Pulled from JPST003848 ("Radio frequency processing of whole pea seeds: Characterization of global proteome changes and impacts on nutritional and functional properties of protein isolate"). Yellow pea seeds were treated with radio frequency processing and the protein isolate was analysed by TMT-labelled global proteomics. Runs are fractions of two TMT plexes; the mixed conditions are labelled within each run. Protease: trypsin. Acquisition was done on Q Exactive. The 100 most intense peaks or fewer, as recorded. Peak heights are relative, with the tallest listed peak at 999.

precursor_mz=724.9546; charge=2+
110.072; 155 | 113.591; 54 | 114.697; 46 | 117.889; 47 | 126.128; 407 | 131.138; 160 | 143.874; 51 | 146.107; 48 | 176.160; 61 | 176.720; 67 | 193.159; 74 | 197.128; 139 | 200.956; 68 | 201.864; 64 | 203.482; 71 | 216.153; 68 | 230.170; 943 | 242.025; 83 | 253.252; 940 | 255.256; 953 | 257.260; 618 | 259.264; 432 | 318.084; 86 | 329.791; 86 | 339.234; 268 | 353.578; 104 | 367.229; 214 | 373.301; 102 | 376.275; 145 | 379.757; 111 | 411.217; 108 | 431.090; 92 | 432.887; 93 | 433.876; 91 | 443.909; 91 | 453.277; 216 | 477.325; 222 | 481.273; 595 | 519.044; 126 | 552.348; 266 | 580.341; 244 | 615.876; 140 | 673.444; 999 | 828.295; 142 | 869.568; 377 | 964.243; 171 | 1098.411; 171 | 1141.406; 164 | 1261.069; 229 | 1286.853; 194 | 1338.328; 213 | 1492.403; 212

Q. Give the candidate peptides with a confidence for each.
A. {"(+229.16)-HNVPVPVTK(+229.16)": "confident, 99%"}

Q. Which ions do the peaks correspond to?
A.
* 376.28 = y1
* 477.33 = y2
* 673.44 = y4
* 869.57 = y6
* 367.23 = b1
* 481.27 = b2
* 580.34 = b3
* 339.23 = a1
* 453.28 = a2
* 552.35 = a3
* 110.07 = H immonium
* 230.17 = cleaved tag
* 126.13 = reporter ion
* 131.14 = reporter ion